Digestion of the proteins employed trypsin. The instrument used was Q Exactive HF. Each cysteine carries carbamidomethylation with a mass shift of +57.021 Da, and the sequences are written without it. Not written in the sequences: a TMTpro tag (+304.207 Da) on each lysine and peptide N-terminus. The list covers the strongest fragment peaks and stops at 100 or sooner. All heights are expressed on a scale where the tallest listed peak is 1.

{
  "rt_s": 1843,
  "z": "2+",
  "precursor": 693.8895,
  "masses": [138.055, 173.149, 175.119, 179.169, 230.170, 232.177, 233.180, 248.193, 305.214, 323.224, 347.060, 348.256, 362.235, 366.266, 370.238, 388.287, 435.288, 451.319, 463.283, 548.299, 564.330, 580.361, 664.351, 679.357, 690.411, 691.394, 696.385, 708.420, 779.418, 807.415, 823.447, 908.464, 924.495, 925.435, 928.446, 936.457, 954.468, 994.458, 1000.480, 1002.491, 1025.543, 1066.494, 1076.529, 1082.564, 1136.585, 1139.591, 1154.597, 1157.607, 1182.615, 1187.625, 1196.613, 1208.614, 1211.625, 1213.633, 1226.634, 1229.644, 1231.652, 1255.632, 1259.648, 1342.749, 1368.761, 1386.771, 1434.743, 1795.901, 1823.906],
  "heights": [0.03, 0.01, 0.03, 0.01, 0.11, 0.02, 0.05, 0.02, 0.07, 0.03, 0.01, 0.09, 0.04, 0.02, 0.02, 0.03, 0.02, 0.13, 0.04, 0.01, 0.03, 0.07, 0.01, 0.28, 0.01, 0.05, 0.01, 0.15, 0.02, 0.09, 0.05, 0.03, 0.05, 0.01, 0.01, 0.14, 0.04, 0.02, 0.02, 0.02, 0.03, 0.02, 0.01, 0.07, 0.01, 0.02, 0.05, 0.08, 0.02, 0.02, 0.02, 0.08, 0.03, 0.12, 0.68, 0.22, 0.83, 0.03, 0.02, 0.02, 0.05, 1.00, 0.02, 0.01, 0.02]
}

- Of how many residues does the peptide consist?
  The peptide is 7 residues long.

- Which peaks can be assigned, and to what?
  - intact tag, 305.214
- b1, 362.235
- a2, 435.288
- y1, 451.319
- b2, 463.283
- b3, 564.330
- y2, 580.361
- b4, 679.357
- y3-H2O, 690.411
- y3-NH3, 691.394
- y3, 708.420
- a5, 779.418
- b5, 807.415
- y4, 823.447
- a6, 908.464
- y5, 924.495
- b6, 936.457
- y6, 1025.543
- precursor, 1386.771

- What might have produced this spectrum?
  GTTDQEK
Reliability: 0.99

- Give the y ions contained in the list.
  y1, y2, y3, y4, y5 and y6.

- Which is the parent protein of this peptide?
  Microtubule-associated protein 2 (Map2, P15146), residues 414 to 420.

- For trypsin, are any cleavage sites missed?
  No missed cleavages.